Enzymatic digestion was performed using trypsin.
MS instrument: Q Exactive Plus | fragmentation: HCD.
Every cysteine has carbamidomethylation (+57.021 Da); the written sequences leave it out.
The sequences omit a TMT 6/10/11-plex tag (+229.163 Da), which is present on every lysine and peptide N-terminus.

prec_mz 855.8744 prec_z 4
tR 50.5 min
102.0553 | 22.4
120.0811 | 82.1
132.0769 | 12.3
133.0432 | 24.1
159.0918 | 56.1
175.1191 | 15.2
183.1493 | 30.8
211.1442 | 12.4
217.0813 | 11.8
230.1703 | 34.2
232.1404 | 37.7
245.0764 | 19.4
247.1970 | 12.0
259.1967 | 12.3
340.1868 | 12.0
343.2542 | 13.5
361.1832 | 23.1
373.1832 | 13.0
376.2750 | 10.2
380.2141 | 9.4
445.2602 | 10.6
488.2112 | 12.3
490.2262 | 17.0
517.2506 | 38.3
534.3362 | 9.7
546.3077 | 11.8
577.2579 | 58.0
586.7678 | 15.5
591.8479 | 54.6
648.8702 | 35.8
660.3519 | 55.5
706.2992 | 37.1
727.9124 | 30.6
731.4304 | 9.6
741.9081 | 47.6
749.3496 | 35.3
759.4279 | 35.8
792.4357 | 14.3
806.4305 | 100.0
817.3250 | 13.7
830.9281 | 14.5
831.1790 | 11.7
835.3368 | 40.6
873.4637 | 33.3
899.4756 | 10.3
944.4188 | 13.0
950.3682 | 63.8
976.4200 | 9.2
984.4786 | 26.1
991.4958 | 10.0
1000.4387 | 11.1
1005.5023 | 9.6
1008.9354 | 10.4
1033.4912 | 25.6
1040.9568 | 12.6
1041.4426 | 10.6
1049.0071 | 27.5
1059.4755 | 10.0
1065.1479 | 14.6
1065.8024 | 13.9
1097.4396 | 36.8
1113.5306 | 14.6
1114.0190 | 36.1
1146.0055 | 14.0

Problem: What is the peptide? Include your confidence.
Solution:
- LHKTEDGGWEWS[Phospho]DDEFDEESEEGR (99%)

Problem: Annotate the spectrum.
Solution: y1 +R (175.1191), y2 +G (232.1404), y3 +E (361.1832), y4 +E (490.2262), y5 +S (577.2579), y6 +E (706.2992), y7 +E (835.3368), y8 +D (950.3682), y9 +F (1097.4396), b1 +L (343.2542), b5++ (534.3362), b6++ +D (591.8479), b8++ +GG (648.8702), b9++ +W (741.9081), b10++ +E (806.4305), b11++ +W (899.4756), y7-H2O (817.3250), b13-H3PO4++ (991.4958), b14-H3PO4++ (1049.0071), b15-H3PO4++ (1113.5306), int ES (217.0813), int ED (245.0764), immonium E (102.0553), immonium F (120.0811), immonium W (159.0918), whole tag (230.1703)

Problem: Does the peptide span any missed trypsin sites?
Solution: 1, after K3.

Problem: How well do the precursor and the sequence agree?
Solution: That is an error of +5.1 ppm, since the calculated m/z is 855.8700.